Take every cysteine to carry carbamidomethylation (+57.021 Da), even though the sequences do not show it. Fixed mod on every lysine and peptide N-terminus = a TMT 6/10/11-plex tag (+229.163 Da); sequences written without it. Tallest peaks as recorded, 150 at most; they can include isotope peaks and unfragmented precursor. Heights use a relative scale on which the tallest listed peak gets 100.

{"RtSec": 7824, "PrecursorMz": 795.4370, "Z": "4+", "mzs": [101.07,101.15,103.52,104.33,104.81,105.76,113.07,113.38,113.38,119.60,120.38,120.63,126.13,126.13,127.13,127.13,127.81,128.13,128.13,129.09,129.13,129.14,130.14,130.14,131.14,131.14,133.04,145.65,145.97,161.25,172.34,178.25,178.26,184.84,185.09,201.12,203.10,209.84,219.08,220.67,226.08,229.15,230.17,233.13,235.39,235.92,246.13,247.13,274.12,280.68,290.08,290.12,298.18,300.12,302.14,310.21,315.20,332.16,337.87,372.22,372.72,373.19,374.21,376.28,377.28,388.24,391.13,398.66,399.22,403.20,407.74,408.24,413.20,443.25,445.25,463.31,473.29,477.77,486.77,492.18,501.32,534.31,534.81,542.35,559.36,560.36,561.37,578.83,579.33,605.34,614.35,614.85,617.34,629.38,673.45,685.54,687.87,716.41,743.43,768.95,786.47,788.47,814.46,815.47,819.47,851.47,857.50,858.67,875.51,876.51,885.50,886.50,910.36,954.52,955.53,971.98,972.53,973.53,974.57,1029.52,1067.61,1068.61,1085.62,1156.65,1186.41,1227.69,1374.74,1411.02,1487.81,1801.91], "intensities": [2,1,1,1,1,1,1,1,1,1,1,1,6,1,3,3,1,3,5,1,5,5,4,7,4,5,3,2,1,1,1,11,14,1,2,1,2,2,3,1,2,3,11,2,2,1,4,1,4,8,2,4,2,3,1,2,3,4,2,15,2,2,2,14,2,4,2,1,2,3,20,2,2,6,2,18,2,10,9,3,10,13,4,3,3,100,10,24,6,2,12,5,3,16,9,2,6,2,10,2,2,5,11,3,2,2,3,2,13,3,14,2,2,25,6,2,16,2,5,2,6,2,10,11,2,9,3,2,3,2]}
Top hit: SALQNAASIAAM(ox)LLTTECLVSDIPSK
Chance of being right: 0.99
Mods: oxidation on M12
Elemental formula: C131[13C]8H238N32[15N]2O45S2
Calculated monoisotopic mass: 3177.7031 Da
Mass error: +5.0 ppm
Intensity explained: 67%
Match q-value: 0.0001
From protein: Chaperonin GroEL (groEL, B8FNT7)
Residues: 499-524
Order not fixed by the main ion series: S1-A2, L14-L19
Ions assigned: y3+ 560.36, b8-H2O+ 954.52, y2+ 463.31, b4+ 629.38, b8+ 972.53, b7+ 885.50, y1+ 376.28, y6+ 875.51, b10+ 1156.65, intact tag 230.17, b6+ 814.46, b5+ 743.43, b3+ 501.32, b9+ 1085.62, y3+ isotope 561.37, y4+ 673.45, b11+ 1227.69, y3++ 280.68, tag reporter 130.14, tag reporter 126.13, b8-H2O+ isotope 955.53, b9-H2O+ 1067.61, tag reporter 129.13, tag reporter 128.13, tag reporter 129.14, y7+ 974.57, y5+ 788.47, tag reporter 131.14, tag reporter 131.14, internal AAM(ox) 290.12, tag reporter 130.14, internal CL-CO 246.13, b2+ 388.24, internal AM(ox)L 332.16, internal CL 274.12, internal IAAM(ox) 403.20, y6+ isotope 876.51, immonium C(cam) 133.04, tag reporter 128.13, b12+ 1374.74, tag reporter 127.13, b6+ isotope 815.47, internal AM(ox) 219.08, y6-H2O+ 857.50, tag reporter 127.13, b13+ 1487.81, y3-H2O+ 542.35, internal TTEC 492.18, b8+ isotope 973.53, internal EC 290.08, b9-H2O+ isotope 1068.61, internal M(ox)LL 374.21, y1+ isotope 377.28, internal TEC 391.13, b7+ isotope 886.50, internal SDIP 413.20, internal AM(ox)LL 445.25, a6+ 786.47, internal CLV 373.19, internal PS 185.09, internal IPS 298.18, internal TT 203.10, immonium Q 101.07, internal CL-CO isotope 247.13, internal VSD 302.14, internal SI 201.12, tag reporter 126.13

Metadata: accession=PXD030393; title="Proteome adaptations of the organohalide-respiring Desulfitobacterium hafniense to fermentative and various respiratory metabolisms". Source species: Desulfitobacterium hafniense DCB-2. Sample conditions: strain: DCB-2; material: cells; extract: OFF-Gel peptide fraction; fraction: 01. Proteins were subjected to digestion with trypsin. Data were collected with HCD fragmentation on Orbitrap Fusion Lumos.